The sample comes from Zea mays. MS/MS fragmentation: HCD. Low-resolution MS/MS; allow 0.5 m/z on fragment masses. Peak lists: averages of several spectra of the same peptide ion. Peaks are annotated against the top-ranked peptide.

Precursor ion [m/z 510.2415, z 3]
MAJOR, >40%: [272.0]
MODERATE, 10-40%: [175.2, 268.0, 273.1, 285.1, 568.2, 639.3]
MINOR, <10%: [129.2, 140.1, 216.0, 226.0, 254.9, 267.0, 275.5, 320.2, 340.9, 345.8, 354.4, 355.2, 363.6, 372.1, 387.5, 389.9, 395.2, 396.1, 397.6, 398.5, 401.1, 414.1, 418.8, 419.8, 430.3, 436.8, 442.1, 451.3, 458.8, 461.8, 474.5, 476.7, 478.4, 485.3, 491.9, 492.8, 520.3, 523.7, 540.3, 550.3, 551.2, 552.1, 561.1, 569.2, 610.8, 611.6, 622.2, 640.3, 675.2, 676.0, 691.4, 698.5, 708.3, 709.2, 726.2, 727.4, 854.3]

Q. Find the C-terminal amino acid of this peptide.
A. Arginine, i.e. R.

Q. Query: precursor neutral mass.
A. Using (m/z − 1.00728) × 3, the mass is 1527.703 Da.

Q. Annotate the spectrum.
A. y1 +R at 175.2, y2 +P at 272.0, y5 +SSD at 561.1, y6 +N at 675.2, b2 +QR at 285.1, b5 +PGE at 568.2, b6 +A at 639.3, b7 +S at 726.2, b7 2+ at 363.6, b8 +Q at 854.3, b2-H2O at 267.0, b2-NH3 at 268.0, b5 isotope at 569.2, b6 isotope at 640.3, y6 isotope at 676.0, b7 isotope at 727.4

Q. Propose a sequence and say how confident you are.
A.
  QRPGEASQNSSDPR, 99%